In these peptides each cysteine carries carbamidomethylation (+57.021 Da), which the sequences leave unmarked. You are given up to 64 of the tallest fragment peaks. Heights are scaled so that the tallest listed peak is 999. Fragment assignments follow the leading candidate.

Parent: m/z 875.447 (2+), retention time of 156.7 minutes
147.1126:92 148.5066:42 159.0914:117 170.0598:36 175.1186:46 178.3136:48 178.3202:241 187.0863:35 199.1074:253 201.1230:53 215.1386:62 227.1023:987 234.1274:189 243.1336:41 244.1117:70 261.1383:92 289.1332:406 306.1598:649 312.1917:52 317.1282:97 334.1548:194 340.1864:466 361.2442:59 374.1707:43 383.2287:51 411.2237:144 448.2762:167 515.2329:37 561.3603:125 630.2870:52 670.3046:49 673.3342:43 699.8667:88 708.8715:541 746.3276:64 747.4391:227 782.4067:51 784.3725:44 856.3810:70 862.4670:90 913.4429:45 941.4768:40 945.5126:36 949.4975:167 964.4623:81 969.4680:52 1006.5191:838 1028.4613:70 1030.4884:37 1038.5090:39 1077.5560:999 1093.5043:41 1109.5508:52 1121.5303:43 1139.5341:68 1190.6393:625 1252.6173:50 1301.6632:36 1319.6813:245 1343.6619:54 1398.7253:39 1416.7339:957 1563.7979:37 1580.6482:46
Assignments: 147.1126 -> y1, 159.0914 -> immonium W, 199.1074 -> internal PE-CO, 201.1230 -> internal LS, 215.1386 -> internal TI, 227.1023 -> internal PE, 243.1336 -> internal EI, 306.1598 -> a2, 334.1548 -> b2, 340.1864 -> internal PEI, 361.2442 -> y3, 374.1707 -> internal FPE, 411.2237 -> internal PEIA, 448.2762 -> y4, 561.3603 -> y5, 673.3342 -> b5, 699.8667 -> y13-H2O++, 708.8715 -> y13++, 747.4391 -> y6, 782.4067 -> y14++, 862.4670 -> y7, 949.4975 -> y8, 1006.5191 -> y9, 1077.5560 -> y10, 1190.6393 -> y11, 1301.6632 -> y12-H2O, 1319.6813 -> y12, 1398.7253 -> y13-H2O, 1416.7339 -> y13, 1563.7979 -> y14
Call: WFPEIAGSDWLSTIK, 0.75 / WFPEIAGSDWLSTLK, 0.25
The sequence fits with Ile and with Leu.
Measured neutral mass: 1748.879 Da

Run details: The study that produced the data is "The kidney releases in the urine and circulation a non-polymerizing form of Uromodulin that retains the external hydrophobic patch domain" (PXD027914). Sample conditions: organism: Homo sapiens; method: Orbitrap Fusion Lumos, trypsin digest, EThcD. The proteins underwent trypsin digestion. For these spectra the fragmentation method was HCD.